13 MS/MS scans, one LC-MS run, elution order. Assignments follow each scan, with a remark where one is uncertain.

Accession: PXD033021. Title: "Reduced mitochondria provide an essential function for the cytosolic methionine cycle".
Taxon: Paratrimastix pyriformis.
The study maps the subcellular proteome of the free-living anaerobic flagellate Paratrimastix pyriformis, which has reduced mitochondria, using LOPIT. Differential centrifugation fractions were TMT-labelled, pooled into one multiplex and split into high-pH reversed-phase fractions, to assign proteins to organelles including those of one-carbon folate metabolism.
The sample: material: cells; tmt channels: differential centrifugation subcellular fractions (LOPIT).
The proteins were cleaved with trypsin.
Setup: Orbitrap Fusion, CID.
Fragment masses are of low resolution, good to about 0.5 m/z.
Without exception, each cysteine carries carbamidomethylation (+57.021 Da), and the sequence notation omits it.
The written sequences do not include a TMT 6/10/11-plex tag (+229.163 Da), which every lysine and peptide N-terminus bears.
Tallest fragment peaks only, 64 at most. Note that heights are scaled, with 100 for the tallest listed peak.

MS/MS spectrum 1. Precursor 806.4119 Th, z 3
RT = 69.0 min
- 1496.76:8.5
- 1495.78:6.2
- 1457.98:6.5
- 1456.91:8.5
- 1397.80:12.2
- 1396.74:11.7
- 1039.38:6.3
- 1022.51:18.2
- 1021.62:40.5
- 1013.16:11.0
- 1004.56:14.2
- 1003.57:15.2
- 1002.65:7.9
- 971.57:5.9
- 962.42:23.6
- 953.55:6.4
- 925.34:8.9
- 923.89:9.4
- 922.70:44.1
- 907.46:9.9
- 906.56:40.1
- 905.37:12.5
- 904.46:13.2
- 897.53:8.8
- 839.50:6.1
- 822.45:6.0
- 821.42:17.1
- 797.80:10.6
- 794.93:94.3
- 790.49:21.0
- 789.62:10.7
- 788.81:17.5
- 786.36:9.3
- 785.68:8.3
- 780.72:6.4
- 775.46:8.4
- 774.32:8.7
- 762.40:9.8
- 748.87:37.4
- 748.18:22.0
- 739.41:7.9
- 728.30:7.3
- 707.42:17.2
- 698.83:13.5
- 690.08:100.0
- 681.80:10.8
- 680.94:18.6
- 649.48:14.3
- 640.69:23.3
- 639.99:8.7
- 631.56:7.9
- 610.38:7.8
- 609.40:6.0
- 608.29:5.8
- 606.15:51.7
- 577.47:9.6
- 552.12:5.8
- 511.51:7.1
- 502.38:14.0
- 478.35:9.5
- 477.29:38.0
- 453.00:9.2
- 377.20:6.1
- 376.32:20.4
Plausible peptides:
- SGTASEYNNGSVVTNTETK | 0.99
Formula: C95[13C]8H167N25[15N]2O39
Error: +0.6 ppm
Intensity explained: 53%
From protein: NADH-dependent butanol dehydrogenase A (PAPYR_276, A0ABQ8UVA6)
Protein's organism: Paratrimastix pyriformis
Assigned peaks: y1 at 376.32, y1 M+1 at 377.20, y2 at 477.29, y2 M+1 at 478.35, y7++ at 511.51, b9++ at 577.47, b10++ at 606.15, b11++ at 649.48, y11-H2O++ at 680.94, y11++ at 690.08, b12++ at 698.83, y4 at 707.42, b13-H2O++ at 739.41, b6 at 762.40, y5 at 821.42, y5 M+1 at 822.45, b16-H2O++ or a7 at 897.53, y6-H2O at 904.46, b16++ at 906.56, y6 at 922.70, y6 M+1 at 923.89, b7 at 925.34, y7-H2O at 1003.57, y7 at 1021.62, b8 at 1039.38, b12 at 1396.74, b12 M+1 at 1397.80, b13 at 1495.78

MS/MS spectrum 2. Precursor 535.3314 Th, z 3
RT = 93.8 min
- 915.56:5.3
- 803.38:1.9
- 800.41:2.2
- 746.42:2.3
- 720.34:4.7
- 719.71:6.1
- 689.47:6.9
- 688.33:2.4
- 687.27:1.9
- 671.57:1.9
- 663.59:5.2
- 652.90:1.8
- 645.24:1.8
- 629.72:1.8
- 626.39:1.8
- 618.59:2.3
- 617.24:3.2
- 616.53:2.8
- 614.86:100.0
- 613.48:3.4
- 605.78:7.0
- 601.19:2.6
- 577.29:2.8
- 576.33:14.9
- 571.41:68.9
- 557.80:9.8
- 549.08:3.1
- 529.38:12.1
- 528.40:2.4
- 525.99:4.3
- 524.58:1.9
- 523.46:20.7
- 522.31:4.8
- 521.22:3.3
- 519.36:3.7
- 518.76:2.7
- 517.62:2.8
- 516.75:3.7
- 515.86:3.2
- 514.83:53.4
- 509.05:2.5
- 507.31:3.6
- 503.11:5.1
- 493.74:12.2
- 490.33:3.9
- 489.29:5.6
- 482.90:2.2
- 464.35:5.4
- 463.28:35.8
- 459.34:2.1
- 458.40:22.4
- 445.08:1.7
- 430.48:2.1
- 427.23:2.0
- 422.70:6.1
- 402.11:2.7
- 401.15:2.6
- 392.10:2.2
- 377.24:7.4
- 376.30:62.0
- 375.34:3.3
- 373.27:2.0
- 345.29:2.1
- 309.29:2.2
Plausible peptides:
- VMVERAAQLK picked at isotope +1 | 0.65
- SIKGALLCAGR | 0.05
Different peptides fit this precursor.
Assigned peaks (first sequence): y1 at 376.30, y1 M+1 at 377.24, y6++ or b6++ at 458.40, y2 at 489.29, b7++ at 493.74, prec-H2O+++ at 529.38, b8++ at 557.80, b9++ at 614.86

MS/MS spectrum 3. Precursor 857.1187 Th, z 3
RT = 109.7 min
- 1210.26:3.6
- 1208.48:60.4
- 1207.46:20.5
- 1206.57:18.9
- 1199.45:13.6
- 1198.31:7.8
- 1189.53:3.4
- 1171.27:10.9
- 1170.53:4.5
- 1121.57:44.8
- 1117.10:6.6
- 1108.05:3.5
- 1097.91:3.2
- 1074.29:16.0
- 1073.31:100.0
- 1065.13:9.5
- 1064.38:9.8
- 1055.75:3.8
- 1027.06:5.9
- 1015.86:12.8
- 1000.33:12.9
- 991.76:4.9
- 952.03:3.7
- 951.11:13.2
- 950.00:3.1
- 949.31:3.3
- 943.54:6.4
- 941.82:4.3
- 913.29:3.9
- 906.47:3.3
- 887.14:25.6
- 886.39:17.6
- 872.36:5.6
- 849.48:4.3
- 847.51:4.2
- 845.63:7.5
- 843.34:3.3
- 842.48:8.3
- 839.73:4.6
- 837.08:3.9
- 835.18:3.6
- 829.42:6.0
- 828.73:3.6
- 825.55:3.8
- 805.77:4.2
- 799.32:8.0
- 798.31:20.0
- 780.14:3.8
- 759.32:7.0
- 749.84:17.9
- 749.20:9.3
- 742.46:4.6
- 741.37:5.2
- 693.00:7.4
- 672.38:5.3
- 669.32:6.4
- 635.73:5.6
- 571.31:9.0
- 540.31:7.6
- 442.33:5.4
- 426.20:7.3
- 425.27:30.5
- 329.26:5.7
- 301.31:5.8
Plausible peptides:
- VIETSLAELNKN(deam)EEDSYR | 0.95
Formula: C105[13C]8H183N25[15N]2O40
Error: +0.7 ppm
Intensity explained: 48%
From protein: Small ribosomal subunit protein eS1 (PAPYR_7899, A0ABQ9YMN6)
Protein's organism: Paratrimastix pyriformis
Assigned peaks: a1 at 301.31, b1 at 329.26, y3 at 425.27, y3 M+1 at 426.20, b2 at 442.33, y4 at 540.31, b3 at 571.31, y5 at 669.32, b4 at 672.38, y9++ at 693.00, y10++ at 749.84, b5 at 759.32, y6 at 798.31, y6 M+1 at 799.32, y12++ at 849.48, b12++ at 886.39, y7 at 913.29, b7 at 943.54, b13++ at 951.11, y15++ at 1000.33, b14++ at 1015.86, b15-H2O++ or y16++ at 1064.38, b15++ at 1073.31, b17++ at 1198.31

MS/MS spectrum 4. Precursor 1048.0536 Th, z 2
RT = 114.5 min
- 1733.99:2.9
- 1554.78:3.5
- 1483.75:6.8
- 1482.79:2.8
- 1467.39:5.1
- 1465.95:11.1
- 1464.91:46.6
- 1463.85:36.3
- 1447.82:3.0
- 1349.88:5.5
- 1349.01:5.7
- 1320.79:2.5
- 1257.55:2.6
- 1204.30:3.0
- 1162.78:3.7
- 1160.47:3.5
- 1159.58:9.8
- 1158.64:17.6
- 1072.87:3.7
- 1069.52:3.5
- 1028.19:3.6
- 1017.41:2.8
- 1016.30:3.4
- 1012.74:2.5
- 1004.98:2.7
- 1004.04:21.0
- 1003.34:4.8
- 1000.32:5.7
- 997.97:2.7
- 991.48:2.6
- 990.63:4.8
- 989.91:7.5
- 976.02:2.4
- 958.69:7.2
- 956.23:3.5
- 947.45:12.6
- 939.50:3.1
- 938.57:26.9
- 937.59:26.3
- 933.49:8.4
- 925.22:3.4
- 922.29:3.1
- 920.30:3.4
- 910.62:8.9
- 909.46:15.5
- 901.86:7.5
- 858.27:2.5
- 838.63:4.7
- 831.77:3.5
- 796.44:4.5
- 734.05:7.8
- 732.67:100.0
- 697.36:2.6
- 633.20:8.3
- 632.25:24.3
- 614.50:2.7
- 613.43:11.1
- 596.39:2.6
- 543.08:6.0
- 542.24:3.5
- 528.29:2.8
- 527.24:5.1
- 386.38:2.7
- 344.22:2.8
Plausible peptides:
- RGVAPQVPQWDPTACIA | 0.99
Formula: C90[13C]4H148N25[15N]O26S
Error: +2.1 ppm
Intensity explained: 49%
From protein: Pyruvate:ferredoxin oxidoreductase (PAPYR_12211, A0ABQ8U3W5)
Protein's organism: Paratrimastix pyriformis
Assigned peaks: b1 at 386.38, b4-NH3 at 596.39, b4 at 613.43, b4 M+1 at 614.50, y6 at 632.25, y6 M+1 at 633.20, b11++ at 732.67, b6 at 838.63, y8 at 933.49, b7 at 937.59, b15++ at 947.45, y10 at 1158.64, y10 M+1 at 1159.58, b9 at 1162.78, y11 at 1257.55, a10 at 1320.79, b11 at 1463.85, y13 at 1482.79

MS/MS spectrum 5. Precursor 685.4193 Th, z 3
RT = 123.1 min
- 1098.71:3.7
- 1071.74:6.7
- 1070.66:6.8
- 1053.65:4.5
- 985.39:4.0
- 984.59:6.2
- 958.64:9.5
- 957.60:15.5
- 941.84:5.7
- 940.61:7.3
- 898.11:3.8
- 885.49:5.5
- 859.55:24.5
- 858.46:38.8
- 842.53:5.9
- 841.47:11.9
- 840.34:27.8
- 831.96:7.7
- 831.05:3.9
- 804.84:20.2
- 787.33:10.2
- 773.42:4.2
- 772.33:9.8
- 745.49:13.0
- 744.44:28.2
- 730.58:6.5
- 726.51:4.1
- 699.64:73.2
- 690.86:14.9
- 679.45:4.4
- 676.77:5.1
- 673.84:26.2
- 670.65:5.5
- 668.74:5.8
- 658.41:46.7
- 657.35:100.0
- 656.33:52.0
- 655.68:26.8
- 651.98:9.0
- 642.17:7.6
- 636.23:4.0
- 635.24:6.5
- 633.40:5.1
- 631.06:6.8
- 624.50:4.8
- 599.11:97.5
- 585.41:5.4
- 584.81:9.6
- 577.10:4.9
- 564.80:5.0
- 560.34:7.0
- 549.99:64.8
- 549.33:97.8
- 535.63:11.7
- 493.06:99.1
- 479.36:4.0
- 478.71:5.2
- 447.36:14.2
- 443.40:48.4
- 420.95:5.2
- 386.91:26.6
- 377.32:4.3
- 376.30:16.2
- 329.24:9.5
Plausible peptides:
- ELYHLVLVNSPLAK | 0.99
Formula: C91[13C]8H162N20[15N]2O24
Error: +0.9 ppm
Intensity explained: 77%
From protein: V-type proton ATPase subunit (PAPYR_3653, A0ABQ8UM46)
Protein's organism: Paratrimastix pyriformis
Assigned peaks: y4++ at 329.24, y1 at 376.30, y1 M+1 at 377.32, b4++ at 386.91, b5++ at 443.40, y2 at 447.36, y7++ at 479.36, b6++ at 493.06, y8++ at 535.63, b7++ at 549.33, y3 at 560.34, y9++ at 585.41, b8++ at 599.11, b9++ at 656.33, y4 at 657.35, y4 M+1 at 658.41, b10-NH3++ or b10-H2O++ at 690.86, b10++ at 699.64, y5-H2O at 726.51, y5 at 744.44, y5 M+1 at 745.49, b4 at 772.33, b4 M+1 at 773.42, b12++ at 804.84, b13++ or y13-NH3++ at 840.34, y6 at 858.46, y6 M+1 at 859.55, b5 at 885.49, y7 at 957.60, y7 M+1 at 958.64, b6 at 984.59, b6 M+1 at 985.39, y8-NH3 at 1053.65, y8 at 1070.66

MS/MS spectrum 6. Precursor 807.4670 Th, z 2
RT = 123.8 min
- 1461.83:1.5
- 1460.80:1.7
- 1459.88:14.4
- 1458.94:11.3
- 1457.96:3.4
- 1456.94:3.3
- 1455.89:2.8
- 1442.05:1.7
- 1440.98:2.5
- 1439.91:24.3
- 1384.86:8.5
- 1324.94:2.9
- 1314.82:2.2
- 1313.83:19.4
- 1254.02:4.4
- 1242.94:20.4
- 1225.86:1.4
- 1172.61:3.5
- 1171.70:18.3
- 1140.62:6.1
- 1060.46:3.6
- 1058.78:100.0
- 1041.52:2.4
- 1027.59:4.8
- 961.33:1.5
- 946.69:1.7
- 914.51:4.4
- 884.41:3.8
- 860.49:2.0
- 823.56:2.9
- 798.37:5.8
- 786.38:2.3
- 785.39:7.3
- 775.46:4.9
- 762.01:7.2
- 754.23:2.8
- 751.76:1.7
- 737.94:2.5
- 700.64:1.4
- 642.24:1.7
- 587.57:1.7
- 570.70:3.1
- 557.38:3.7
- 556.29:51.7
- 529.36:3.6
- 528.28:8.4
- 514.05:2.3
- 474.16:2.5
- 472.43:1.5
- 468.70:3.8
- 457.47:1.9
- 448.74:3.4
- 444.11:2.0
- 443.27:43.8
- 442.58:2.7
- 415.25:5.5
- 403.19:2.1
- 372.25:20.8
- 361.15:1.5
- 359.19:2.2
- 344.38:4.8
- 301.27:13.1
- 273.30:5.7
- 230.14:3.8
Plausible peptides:
- AAALPTCLLLADR | 0.99
Formula: C68[13C]4H125N18[15N]O20S
Error: +1.3 ppm
Intensity explained: 72%
From protein: Narbonolide/10-deoxymethynolide synthase PikA1 (PAPYR_8948, A0ABQ8U9J5)
Protein's organism: Paratrimastix pyriformis
Assigned peaks: b1 at 301.27, a2 at 344.38, y3 at 361.15, b2 at 372.25, a3 at 415.25, b3 at 443.27, b3 M+1 at 444.11, y4 at 474.16, a4 at 528.28, b4 at 556.29, b4 M+1 at 557.38, y7 at 860.49, b7 at 914.51, b8 at 1027.59, y9-NH3 at 1041.52, y9 at 1058.78, b9 at 1140.62, y10 at 1171.70, y10 M+1 at 1172.61, y11 at 1242.94, y12 at 1313.83, y12 M+1 at 1314.82, b11 at 1324.94, b12 at 1439.91, b12 M+1 at 1440.98

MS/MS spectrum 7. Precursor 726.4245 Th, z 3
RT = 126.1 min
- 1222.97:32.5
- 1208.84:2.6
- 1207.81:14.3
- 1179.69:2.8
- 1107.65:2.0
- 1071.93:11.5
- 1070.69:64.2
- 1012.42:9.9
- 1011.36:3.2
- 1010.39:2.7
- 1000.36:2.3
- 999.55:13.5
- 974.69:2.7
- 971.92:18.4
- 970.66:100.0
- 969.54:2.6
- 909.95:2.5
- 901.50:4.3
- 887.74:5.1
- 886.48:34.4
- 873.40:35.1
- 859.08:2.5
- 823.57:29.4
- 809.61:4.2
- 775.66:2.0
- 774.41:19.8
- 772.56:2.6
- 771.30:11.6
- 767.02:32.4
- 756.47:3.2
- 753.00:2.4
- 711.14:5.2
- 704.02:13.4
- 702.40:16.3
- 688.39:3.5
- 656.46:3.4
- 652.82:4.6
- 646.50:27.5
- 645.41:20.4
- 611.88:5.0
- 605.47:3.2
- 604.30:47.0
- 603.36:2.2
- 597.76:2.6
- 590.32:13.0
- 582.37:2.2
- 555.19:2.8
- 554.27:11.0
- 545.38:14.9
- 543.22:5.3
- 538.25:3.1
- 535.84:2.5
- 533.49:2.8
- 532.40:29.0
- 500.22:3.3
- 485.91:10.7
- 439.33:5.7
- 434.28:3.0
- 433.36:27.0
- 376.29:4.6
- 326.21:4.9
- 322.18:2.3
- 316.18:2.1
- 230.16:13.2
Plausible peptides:
- EAILDDIAHPVEIVGK | 0.99
Formula: C93[13C]8H167N21[15N]2O29
Error: +0.3 ppm
Intensity explained: 78%
From protein: 40S ribosomal protein S7 (PAPYR_4824, A0ABQ8UJ93)
Protein's organism: Paratrimastix pyriformis
Assigned peaks: y1 at 376.29, y2 at 433.36, y2 M+1 at 434.28, y7++ at 485.91, y3 at 532.40, y3 M+1 at 533.49, b8++ at 535.84, b3 at 543.22, y8-H2O++ at 545.38, y8++ at 554.27, y9++ at 590.32, b9++ at 604.30, y4 at 645.41, y10++ at 646.50, b10++ at 652.82, b4 at 656.46, b11++ at 702.40, y11++ at 704.02, y5-H2O at 756.47, b12++ at 767.02, b5 at 771.30, y5 at 774.41, b13++ at 823.57, y6 or b14++ at 873.40, b6 at 886.48, y15++ at 909.95, y7 at 970.66, b7 at 999.55, b7 M+1 at 1000.36, b8 at 1070.69, y8 at 1107.65, b9 at 1207.81, b9 M+1 at 1208.84

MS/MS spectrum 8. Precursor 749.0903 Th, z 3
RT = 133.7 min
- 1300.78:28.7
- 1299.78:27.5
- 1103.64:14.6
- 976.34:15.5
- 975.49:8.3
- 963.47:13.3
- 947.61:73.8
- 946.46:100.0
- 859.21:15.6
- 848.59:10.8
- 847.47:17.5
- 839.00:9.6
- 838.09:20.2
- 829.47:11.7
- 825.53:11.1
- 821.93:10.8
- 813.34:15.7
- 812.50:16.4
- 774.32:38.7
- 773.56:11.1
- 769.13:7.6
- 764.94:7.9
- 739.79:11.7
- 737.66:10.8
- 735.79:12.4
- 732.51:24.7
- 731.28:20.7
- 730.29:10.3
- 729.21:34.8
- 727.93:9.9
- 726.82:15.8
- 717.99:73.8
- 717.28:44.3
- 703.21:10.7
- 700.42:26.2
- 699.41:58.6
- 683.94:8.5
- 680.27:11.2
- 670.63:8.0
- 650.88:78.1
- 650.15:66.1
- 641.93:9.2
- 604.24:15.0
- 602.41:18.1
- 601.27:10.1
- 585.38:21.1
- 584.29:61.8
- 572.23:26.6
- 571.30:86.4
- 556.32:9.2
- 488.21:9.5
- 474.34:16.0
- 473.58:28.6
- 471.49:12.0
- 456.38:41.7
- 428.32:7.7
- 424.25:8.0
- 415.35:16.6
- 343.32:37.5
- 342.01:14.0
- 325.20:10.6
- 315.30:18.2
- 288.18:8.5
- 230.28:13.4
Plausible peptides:
- IAAQSFVPVQYIQPGQ(deam)IR | 0.95
Formula: C101[13C]4H166N25[15N]O28
Error: +0.9 ppm
Intensity explained: 46%
From protein: Uncharacterized protein (PAPYR_5337, A0ABQ8UHU9)
Protein's organism: Paratrimastix pyriformis
Assigned peaks: y2 at 288.18, a1 at 315.30, b1 at 343.32, b6++ at 424.25, y5 at 571.30, y5 M+1 at 572.23, y11++ at 650.15, y6 at 699.41, b11++ at 717.28, y13++ at 773.56, b12++ at 774.32, y7 at 812.50, b13++ at 838.09, b6 at 847.47, b6 M+1 at 848.59, b7 at 946.46, b7 M+1 at 947.61, y8 at 975.49, y9 at 1103.64, y11 at 1299.78

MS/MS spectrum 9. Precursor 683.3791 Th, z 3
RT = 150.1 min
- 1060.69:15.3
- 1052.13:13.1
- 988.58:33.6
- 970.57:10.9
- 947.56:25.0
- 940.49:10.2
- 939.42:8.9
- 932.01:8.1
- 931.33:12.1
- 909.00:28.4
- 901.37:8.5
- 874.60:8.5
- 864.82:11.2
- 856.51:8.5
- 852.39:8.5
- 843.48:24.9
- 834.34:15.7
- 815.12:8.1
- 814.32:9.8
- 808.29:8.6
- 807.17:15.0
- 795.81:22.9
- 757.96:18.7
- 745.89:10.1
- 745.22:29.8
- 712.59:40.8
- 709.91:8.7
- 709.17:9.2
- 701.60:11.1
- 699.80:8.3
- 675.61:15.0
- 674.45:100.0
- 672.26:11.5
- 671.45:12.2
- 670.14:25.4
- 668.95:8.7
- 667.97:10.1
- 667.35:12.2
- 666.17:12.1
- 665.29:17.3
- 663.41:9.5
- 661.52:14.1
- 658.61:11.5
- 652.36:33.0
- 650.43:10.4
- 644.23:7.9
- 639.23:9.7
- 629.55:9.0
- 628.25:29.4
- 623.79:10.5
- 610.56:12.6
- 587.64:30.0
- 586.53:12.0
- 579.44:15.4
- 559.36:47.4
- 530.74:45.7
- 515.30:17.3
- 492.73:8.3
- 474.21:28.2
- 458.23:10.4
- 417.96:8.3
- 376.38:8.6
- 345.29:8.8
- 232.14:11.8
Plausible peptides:
- QSLEFLLGGEAN(deam)TILGR | 0.98
Formula: C88[13C]4H151N22[15N]O29
Error: +0.1 ppm
Intensity explained: 36%
From protein: Ankyrin repeat protein (PAPYR_10338, A0ABQ8U654)
Protein's organism: Paratrimastix pyriformis
Assigned peaks: y2 at 232.14, y3 at 345.29, y4 at 458.23, y5 at 559.36, b10-NH3++ at 644.23, b10++ at 652.36, y6 at 674.45, y6 M+1 at 675.61, y14++ or b12++ at 745.89, b5 at 834.34, b14++ at 852.39, y8 at 874.60, b15++ at 909.00, y9 at 931.33, b6 at 947.56, y10 at 988.58, b7 at 1060.69

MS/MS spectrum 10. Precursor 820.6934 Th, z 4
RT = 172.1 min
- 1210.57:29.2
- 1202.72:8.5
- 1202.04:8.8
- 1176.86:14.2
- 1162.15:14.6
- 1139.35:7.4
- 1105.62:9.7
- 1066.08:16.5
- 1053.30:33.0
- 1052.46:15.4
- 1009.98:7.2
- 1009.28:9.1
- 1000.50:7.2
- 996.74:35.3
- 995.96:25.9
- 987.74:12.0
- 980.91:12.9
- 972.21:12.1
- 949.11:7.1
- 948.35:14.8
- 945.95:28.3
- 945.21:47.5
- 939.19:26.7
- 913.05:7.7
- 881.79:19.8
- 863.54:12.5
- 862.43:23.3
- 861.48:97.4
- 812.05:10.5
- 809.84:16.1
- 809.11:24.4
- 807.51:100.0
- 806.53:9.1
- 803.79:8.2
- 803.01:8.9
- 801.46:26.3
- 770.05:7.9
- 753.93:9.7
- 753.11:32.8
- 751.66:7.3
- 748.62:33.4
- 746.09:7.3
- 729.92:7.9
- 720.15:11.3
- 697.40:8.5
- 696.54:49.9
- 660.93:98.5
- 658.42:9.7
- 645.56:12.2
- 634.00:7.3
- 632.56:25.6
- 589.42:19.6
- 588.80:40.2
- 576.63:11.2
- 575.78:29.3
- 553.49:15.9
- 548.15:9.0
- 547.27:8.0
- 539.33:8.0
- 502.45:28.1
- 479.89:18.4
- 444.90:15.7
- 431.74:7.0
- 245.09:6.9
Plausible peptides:
- VFASNLPFALNDEQLAGLFN(deam)EFHVK | 0.90
Formula: C148[13C]8H233N33[15N]2O42
Error: +1.9 ppm
Intensity explained: 61%
From protein: Single-stranded TG1-3 DNA-binding protein (PAPYR_3937, A0ABQ8UKZ5)
Protein's organism: Paratrimastix pyriformis
Assigned peaks: y5++ at 444.90, y6++ at 502.45, b3 at 547.27, y7++ at 575.78, b9++ at 588.80, y8++ at 632.56, y9++ at 660.93, y10++ at 696.54, b5 at 748.62, y11++ at 753.11, y19+++ at 807.51, b6 at 861.48, b6 M+1 at 862.43, y13++ at 881.79, y14++ at 939.19, b15++ at 945.21, b16++ at 980.91, y15++ at 995.96, b17++ at 1009.28, y16++ at 1052.46, b8 at 1105.62, b19++ at 1139.35, b9 at 1176.86, y19++ at 1210.57

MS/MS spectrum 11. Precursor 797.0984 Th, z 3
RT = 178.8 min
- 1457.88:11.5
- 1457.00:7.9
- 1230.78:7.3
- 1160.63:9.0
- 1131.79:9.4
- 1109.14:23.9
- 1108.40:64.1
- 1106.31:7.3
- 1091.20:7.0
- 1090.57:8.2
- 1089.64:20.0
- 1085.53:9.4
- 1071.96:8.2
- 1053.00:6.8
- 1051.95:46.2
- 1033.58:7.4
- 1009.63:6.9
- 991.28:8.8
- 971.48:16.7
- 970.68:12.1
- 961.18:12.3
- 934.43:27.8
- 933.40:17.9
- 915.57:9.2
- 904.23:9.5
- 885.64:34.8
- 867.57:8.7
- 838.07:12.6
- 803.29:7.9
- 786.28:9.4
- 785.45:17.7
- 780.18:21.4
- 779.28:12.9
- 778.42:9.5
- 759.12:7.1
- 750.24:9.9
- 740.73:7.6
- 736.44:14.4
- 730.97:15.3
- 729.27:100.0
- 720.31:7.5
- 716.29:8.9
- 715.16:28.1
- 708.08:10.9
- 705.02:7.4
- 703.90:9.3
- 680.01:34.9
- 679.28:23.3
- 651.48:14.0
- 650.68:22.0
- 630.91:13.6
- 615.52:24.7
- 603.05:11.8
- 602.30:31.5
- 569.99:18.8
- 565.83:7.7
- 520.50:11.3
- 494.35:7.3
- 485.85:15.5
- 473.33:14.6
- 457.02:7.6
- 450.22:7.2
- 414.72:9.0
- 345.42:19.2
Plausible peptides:
- SLGEIVAACVAGVMSLEQGIR | 0.90
Formula: C99[13C]4H178N27[15N]O32S2
Error: +1.1 ppm
Intensity explained: 52%
From protein: Narbonolide/10-deoxymethynolide synthase PikA1 (PAPYR_8948, A0ABQ8U9J5)
Protein's organism: Paratrimastix pyriformis
Assigned peaks: y3 at 345.42, b7++ at 450.22, y4 at 473.33, b9++ at 565.83, y5 at 602.30, b10++ at 615.52, b12++ at 679.28, y6 at 715.16, y6 M+1 at 716.29, b5 or b13++ at 729.27, y7-NH3 or b14-H2O++ at 785.45, b15++ at 838.07, b16-H2O++ at 885.64, y8 at 933.40, b8 at 970.68, y19-H2O++ at 971.48, b19++ at 1051.95, y10 at 1089.64, y10 M+1 at 1090.57, b20++ at 1108.40, y11 at 1160.63, b13 at 1457.00

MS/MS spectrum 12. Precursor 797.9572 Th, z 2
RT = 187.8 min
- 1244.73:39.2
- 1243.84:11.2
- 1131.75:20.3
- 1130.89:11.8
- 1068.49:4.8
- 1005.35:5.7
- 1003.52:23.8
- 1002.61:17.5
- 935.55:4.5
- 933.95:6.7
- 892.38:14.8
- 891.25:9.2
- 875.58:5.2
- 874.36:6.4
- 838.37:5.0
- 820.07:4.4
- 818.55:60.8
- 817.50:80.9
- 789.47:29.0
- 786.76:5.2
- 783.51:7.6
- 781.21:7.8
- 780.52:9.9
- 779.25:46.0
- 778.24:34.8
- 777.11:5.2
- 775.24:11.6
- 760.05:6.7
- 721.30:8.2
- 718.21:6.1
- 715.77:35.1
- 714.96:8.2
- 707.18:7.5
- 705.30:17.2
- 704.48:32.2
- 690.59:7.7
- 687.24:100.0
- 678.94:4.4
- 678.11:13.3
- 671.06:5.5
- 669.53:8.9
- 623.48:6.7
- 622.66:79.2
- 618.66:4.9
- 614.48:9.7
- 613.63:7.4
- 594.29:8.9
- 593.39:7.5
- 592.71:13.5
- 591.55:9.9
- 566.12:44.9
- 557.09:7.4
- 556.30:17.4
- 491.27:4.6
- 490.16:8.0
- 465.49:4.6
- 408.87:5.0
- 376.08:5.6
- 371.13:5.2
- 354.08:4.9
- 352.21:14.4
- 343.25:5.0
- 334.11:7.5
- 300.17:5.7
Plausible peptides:
- IFTLIGQQLEGF | 0.99
Formula: C73[13C]4H120N15[15N]O20
Error: +1.8 ppm
Intensity explained: 26%
From protein: RNA-binding protein 39 (PAPYR_8472, A0ABQ8UD27)
Protein's organism: Paratrimastix pyriformis
Assigned peaks: y3-H2O at 334.11, b1 at 343.25, y3 at 352.21, b3 at 591.55, y5 at 593.39, b4 at 704.48, b4 M+1 at 705.30, y6 at 721.30, y7 at 778.24, b5 at 817.50, y8 at 891.25, b7 at 1002.61, b8 at 1130.89, b9 at 1243.84

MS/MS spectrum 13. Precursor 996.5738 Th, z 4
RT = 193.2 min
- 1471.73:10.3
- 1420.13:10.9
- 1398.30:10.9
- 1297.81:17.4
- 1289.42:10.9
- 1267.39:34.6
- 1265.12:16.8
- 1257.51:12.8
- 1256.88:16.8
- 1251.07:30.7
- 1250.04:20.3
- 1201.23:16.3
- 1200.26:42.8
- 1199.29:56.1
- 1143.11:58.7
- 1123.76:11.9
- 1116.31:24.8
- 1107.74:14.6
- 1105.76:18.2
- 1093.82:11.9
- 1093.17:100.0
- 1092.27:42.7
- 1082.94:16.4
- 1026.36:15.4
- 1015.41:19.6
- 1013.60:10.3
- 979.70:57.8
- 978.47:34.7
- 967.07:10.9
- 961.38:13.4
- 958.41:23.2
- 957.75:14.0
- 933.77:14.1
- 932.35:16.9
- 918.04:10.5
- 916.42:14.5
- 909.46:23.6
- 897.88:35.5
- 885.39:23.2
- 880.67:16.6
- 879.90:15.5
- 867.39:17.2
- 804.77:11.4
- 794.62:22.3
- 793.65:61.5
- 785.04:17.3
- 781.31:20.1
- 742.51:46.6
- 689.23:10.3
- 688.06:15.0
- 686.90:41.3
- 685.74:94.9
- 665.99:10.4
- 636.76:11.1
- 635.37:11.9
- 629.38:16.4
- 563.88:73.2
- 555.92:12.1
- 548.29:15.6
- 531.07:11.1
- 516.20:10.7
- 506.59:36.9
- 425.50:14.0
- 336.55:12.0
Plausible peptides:
- LASAVGADVLMILTDVPAAIINYGKPNAQALGTVR picked at isotope +2 | 0.60
Assigned peaks: b10++ at 563.88, b13++ at 742.51, b9 at 1013.60, y10 at 1026.36, y19++ at 1092.27, b21-H2O++ at 1123.76, y21++ at 1199.29, y22++ at 1250.04